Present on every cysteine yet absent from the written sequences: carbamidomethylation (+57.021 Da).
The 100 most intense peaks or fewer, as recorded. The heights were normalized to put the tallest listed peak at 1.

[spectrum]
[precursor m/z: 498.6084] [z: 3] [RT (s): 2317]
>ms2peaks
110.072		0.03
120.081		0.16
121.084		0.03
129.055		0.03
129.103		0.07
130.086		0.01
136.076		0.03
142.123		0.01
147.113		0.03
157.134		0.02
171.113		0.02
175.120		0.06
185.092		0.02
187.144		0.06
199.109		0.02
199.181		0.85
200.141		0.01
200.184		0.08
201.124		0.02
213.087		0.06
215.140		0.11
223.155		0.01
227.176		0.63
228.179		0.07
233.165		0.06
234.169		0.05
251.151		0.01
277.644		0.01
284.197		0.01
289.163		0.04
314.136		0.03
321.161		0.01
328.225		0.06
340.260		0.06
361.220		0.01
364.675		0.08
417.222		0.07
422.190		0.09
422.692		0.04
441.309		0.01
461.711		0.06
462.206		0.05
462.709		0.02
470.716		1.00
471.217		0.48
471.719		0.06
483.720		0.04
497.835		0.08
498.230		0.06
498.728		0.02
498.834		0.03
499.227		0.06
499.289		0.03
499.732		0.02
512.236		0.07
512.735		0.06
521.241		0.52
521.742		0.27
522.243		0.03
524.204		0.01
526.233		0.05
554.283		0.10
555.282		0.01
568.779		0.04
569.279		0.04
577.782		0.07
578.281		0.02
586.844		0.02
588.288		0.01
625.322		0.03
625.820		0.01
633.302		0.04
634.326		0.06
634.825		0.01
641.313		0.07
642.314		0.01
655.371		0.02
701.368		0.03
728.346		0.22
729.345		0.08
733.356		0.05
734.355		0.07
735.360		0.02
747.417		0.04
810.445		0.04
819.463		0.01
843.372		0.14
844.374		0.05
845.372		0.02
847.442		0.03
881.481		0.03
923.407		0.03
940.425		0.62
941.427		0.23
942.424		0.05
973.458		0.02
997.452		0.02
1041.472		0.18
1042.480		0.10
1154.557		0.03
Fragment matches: y1 +R = 175.120 | y2 +N = 289.163 | y3 +Q = 417.222 | y4 +H = 554.283 | y4(2+) = 277.644 | y5 +S = 641.313 | y5(2+) = 321.161 | y6 +S = 728.346 | y6(2+) = 364.675 | y7 +D = 843.372 | y7(2+) = 422.190 | y8 +P = 940.425 | y8(2+) = 470.716 | y9 +T = 1041.472 | y9(2+) = 521.241 | y10 +I = 1154.557 | y10(2+) = 577.782 | y11(2+) +I = 634.326 | b2 +LL = 227.176 | b3 +I = 340.260 | y8-NH3 = 923.407 | y8-H2O(2+) = 461.711 | y8-NH3(2+) = 462.206 | y9-H2O(2+) = 512.236 | y10-H2O(2+) = 568.779 | y11-H2O(2+) = 625.322 | a2 = 199.181 | internal TP-CO = 171.113 | internal PD-CO = 185.092 | internal IT-CO = 187.144 | internal TP = 199.109 | internal PD = 213.087 | internal IT = 215.140 | internal TPD = 314.136 | internal IIT = 328.225 | internal LIIT = 441.309 | immonium H = 110.072 | a2 M+1 = 200.184 | b2 M+1 = 228.179 | y7(2+) M+1 = 422.692 | y8-NH3(2+) M+1 = 462.709 | y8(2+) M+1 = 471.217 | y8(2+) M+2 = 471.719 | y9-H2O(2+) M+1 = 512.735 | y9(2+) M+1 = 521.742 | y9(2+) M+2 = 522.243 | y4 M+1 = 555.282 | y10-H2O(2+) M+1 = 569.279 | y10(2+) M+1 = 578.281 | y11-H2O(2+) M+1 = 625.820 | y11(2+) M+1 = 634.825 | y5 M+1 = 642.314 | y6 M+1 = 729.345 | y7 M+1 = 844.374 | y7 M+2 = 845.372 | y8 M+1 = 941.427 | y8 M+2 = 942.424 | y9 M+1 = 1042.480
Top candidate: LLIITPDSSHQNR 0.99
Modified residues: none
Matched intensity: 83%
Bonds covered: 11 of 12
Protein match: S-adenosylmethionine sensor upstream of mTORC1 (SAMTOR, Q1RMZ1)
Residues: 273-285
Taxon: Homo sapiens
Measured neutral mass: 1492.803 Da
Order not shown by the fragments: none

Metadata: Organism(s): Homo sapiens. Fragmented by HCD.